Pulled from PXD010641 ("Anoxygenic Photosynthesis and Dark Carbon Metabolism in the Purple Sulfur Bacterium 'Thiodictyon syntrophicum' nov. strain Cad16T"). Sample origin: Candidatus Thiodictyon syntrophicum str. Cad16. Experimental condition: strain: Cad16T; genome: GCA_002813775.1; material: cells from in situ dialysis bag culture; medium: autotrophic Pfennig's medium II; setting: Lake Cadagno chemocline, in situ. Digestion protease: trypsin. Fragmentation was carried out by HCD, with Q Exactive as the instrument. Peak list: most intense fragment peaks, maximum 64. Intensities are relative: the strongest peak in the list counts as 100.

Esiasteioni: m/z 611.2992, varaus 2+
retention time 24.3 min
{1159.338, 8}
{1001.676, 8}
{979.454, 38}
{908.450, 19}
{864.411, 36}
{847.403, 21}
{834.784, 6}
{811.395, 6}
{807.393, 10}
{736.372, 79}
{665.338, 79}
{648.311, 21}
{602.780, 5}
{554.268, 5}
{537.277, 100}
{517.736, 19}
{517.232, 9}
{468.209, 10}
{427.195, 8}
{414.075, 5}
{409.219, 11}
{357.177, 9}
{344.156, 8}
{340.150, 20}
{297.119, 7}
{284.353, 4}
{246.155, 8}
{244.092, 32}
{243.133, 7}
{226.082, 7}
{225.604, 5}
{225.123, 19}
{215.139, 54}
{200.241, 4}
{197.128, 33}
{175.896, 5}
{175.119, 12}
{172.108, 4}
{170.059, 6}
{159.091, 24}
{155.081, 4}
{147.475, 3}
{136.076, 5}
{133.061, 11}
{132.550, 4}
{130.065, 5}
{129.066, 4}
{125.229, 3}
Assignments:
- y1, 175.12
- y2, 246.16
- y3, 409.22
- y5, 537.28
- y6, 665.34
- y7, 736.37
- y9, 979.45
- b2, 243.13
- y6-NH3, 648.31
- y8-NH3, 847.40
- b2-H2O, 225.12
- b3-H2O, 340.15
- b4-H2O, 468.21
- a2, 215.14
- parent-NH3^2, 602.78
- GA internal, 129.07
- DQ internal, 244.09
- LDQ internal, 357.18
- Imm-Y, 136.08
Best candidate: ELDQAQGAYAR (confidence 99%)
Modifications: none | Molecular formula: C51H80N16O19 | Monoisotopic mass: 1220.5786 Da | Precursor error: +4.3 ppm | Cleavages seen: 7 of 10 | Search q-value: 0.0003 | Protein's organism: Candidatus Thiodictyon